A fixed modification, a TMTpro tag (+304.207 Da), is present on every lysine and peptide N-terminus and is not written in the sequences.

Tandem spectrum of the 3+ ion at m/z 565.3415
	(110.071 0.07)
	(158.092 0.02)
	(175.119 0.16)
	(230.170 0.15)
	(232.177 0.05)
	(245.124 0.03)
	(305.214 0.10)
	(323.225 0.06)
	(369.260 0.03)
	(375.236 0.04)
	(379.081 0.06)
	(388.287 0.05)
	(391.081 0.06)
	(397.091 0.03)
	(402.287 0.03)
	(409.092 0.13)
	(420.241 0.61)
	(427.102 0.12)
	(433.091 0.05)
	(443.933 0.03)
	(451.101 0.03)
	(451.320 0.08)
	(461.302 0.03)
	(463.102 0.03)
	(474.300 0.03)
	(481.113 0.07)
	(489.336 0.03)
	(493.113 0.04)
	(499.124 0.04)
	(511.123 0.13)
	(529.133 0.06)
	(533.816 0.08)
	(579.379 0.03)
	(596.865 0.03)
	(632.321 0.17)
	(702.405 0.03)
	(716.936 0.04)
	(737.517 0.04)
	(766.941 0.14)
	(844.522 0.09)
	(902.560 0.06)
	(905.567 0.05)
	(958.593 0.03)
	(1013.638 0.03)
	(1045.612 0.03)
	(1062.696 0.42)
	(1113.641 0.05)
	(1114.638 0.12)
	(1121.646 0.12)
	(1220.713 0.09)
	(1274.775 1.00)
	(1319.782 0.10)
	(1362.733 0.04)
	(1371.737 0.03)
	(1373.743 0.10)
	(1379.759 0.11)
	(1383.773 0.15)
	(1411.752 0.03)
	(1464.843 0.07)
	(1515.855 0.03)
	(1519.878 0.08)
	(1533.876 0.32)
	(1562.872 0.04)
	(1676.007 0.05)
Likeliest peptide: DPDGKVVLSR (confident)
Mods: only the fixed ones
Molecular formula: C62[13C]14H130N16[15N]4O22
Intensity explained: 47%
Cleavages seen: 7 of 9
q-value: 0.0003
Annotation: y9 = 1274.78, b1 = 420.24, y7 = 1062.70, b3 = 632.32, y1 = 175.12, b5 = 1121.65, intact tag = 305.21, b7 = 1319.78, b6 = 1220.71, y3 = 375.24, b8 2+ = 716.94, y2-NH3 = 245.12, y4 = 474.30, y1-NH3 = 158.09

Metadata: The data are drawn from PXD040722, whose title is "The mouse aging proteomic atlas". The sample was sourced from Mus musculus. Conditions of this sample: strain: C57BL/6J; genotype: wild type; mixed in run: ages 6, 15, 24 and 30 months. Digestion was done with trypsin. Run on Orbitrap Fusion Lumos.